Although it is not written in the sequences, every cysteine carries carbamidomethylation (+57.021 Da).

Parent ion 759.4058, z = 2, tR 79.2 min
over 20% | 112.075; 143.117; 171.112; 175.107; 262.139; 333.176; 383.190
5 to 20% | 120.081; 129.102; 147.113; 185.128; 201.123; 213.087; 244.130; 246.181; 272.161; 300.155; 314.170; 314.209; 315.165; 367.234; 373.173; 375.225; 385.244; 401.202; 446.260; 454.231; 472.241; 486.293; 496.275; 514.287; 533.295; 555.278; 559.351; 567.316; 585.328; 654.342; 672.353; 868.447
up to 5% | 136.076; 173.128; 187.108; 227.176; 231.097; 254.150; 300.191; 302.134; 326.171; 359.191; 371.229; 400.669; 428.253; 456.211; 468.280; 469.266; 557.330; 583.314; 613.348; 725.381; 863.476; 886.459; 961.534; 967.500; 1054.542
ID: GLETIASDVVSLASK[+27.9949]
Assignment confidence: probable, 90%
Mods: formylation on K15
Molecular formula: C65H112N16O25
Error: -0.9 ppm
Bonds covered: 12 of 14
Order not shown by the fragments: G1-L2, D8-V9
Fragment annotation: 143.117 -> a2; 171.112 -> b2; 173.128 -> internal SL-CO; 175.107 -> y1; 185.128 -> internal IA; 187.108 -> internal VS; 201.123 -> internal SL; 213.087 -> internal ET-H2O; 231.097 -> internal ET; 244.130 -> y2-H2O; 262.139 -> y2; 272.161 -> a3; 300.155 -> b3; 300.191 -> internal VSL; 302.134 -> internal SDV; 314.170 -> internal DVV; 315.165 -> y3-H2O; 333.176 -> y3; 359.191 -> internal SLAS; 371.229 -> internal VSLA; 373.173 -> internal ASDV; 383.190 -> b4-H2O; 401.202 -> b4; 428.253 -> y4-H2O; 446.260 -> y4; 486.293 -> a5; 496.275 -> b5-H2O; 514.287 -> b5; 533.295 -> y5; 557.330 -> a6; 567.316 -> b6-H2O; 585.328 -> b6; 654.342 -> b7-H2O; 672.353 -> b7; 868.447 -> b9-H2O; 886.459 -> b9; 967.500 -> b10-H2O; 1054.542 -> b11-H2O

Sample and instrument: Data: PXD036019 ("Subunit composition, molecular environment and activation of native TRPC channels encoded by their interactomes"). Species listed for the study: Mus musculus and Rattus norvegicus. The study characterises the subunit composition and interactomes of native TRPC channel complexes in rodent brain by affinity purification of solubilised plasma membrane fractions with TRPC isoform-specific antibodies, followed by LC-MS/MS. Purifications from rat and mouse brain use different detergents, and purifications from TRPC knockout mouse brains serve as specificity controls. enzyme=trypsin.